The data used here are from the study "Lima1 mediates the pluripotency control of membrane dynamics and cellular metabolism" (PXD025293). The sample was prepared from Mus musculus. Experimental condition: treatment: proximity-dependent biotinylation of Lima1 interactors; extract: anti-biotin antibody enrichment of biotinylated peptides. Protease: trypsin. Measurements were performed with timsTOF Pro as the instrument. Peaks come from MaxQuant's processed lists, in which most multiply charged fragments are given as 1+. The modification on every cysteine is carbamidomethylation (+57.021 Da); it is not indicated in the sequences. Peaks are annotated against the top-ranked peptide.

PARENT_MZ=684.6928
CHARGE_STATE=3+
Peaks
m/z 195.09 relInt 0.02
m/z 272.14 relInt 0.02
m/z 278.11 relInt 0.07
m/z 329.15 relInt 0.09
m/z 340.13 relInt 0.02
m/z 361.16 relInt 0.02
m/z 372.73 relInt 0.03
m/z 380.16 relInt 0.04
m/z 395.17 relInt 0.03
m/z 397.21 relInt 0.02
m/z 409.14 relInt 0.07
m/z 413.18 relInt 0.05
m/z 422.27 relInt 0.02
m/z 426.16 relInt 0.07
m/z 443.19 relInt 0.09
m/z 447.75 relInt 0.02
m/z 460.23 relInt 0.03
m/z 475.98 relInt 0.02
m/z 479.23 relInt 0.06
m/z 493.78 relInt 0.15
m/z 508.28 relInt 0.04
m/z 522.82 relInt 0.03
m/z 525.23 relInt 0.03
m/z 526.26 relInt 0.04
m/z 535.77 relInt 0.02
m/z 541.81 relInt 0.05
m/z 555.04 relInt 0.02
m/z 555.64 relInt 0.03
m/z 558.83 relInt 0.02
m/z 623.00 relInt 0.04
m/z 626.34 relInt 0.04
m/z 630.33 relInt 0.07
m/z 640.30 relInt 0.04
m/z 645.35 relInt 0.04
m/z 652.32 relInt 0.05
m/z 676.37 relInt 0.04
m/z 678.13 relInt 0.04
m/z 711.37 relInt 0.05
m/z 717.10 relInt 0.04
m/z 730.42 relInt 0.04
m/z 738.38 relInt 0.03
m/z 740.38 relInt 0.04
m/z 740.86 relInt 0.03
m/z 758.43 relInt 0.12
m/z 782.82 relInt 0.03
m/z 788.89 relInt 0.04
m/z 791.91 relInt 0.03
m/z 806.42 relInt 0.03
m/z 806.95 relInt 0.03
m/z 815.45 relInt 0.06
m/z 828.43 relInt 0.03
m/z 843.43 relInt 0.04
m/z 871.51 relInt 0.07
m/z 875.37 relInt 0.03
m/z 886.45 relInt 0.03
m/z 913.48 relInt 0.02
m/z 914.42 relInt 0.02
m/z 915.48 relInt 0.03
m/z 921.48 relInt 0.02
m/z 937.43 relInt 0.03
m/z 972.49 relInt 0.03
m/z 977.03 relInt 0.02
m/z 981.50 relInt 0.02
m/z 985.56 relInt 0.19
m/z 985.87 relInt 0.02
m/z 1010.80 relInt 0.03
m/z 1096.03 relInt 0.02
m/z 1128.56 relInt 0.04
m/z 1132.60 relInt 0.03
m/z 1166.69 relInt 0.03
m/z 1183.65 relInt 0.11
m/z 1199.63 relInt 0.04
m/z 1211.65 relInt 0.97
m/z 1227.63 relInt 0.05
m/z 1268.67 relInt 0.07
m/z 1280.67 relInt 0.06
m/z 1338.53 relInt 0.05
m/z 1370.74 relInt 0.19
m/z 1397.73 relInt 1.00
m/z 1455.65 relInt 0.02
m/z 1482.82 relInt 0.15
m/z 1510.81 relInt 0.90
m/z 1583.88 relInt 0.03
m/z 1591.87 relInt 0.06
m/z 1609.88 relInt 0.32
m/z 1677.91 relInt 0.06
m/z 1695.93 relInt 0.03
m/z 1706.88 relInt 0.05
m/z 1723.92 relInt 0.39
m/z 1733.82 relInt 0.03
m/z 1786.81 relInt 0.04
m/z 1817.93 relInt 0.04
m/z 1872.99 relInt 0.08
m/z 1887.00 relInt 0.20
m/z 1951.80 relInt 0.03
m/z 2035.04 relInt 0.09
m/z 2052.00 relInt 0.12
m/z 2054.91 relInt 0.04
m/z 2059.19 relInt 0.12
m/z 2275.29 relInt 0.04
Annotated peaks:
mz,ion
329.15,y2 +YF
443.19,y3 +N
508.28,b5
645.35,b6 +H
758.43,b7 +L
871.51,b8 +L
985.56,b9 +N
541.81,b10++ +P
1211.65,b11 +E
1397.73,b12 +W
1510.81,b13 +L
1609.88,b14 +V
1723.92,b15 +N
1887.00,b16 +Y
426.16,y3-NH3
525.23,y4-NH3
1591.87,b14-H2O
1706.88,b15-NH3
1183.65,a11
1482.82,a13
1695.93,a15
278.11,internal-NY
395.17,internal-PEW-H2O
413.18,internal-PEW
526.26,internal-PEWL
Match: AVVHTHLLNPEWLVNYF (prob. 99%)
PTMs: none
Elemental formula: C99H142N24O24
Calculated mass: 2051.0629 Da
Matched intensity: 62%
Backbone bonds with an ion: 12 of 16
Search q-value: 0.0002
Observed mass: 2051.057 Da
Order not fixed by the main ion series: A1-T5